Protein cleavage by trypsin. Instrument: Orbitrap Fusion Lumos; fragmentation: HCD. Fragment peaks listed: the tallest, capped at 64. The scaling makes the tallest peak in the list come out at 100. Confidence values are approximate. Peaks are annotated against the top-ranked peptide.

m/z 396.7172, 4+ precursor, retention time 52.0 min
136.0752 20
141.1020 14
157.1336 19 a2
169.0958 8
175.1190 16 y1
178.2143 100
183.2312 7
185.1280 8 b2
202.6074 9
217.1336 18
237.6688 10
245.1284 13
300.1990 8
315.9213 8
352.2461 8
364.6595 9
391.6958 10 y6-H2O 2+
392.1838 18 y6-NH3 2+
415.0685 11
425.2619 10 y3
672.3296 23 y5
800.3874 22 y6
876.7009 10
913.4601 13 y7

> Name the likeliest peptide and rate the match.
ALK(gg)PFLQSC(cam)HLR
Confidence in the match: 0.99
Next best: -

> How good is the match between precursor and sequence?
That is an error of -0.3 ppm, since the calculated m/z is 396.7173.

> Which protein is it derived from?
Cyanocobalamin reductase / alkylcobalamin dealkylase (MMACHC, Q9Y4U1), residues 62 to 73.

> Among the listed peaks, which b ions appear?
b2.